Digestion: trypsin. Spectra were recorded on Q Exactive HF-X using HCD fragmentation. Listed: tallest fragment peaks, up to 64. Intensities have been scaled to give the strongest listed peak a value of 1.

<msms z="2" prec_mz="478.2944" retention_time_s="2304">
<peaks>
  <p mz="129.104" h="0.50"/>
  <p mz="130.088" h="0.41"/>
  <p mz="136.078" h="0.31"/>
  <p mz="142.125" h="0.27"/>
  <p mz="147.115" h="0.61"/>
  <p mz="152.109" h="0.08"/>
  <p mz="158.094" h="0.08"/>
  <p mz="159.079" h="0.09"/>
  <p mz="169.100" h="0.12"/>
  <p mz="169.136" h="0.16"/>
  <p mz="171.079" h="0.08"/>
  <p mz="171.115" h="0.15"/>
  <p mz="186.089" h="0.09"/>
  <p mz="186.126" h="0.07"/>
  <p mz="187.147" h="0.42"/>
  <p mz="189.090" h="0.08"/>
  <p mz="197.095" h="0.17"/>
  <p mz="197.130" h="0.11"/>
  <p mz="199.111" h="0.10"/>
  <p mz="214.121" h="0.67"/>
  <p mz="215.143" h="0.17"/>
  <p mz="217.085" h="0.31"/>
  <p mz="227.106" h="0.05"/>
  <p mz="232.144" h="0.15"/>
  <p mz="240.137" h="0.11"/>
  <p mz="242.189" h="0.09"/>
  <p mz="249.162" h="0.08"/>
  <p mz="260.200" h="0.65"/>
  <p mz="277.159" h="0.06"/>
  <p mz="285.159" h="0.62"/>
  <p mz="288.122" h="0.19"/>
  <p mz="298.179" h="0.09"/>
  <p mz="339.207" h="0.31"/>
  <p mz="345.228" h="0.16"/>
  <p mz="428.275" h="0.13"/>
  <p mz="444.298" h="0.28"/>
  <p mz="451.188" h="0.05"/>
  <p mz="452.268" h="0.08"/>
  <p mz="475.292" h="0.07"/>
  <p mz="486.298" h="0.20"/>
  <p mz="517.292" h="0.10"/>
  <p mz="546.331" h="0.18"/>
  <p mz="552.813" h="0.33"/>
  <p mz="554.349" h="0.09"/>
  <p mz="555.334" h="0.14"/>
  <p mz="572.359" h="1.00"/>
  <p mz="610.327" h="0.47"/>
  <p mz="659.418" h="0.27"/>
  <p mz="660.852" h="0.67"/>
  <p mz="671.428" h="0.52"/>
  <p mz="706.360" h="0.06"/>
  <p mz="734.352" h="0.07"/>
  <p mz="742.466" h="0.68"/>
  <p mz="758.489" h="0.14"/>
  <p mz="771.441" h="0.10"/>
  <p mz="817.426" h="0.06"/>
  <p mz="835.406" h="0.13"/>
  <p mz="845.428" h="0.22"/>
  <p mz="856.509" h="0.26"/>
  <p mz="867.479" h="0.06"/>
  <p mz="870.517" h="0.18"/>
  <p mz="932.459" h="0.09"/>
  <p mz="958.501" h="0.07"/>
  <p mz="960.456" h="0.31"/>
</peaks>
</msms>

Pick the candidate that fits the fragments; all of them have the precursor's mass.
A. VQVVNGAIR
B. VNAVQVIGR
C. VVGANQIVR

Candidate B: VNAVQVIGR. Matched b and y ions per candidate: 1 for A, 9 for B and 1 for C.

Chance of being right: 99%
Marked peaks: [(572.359, "y5"), (742.466, "y7"), (214.121, "b2"), (285.159, "b3"), (671.428, "y6"), (444.298, "y4"), (856.509, "y8"), (197.095, "b2-NH3"), (345.228, "y3"), (232.144, "y2"), (555.334, "y5-NH3"), (158.094, "y1-NH3"), (186.126, "a2")]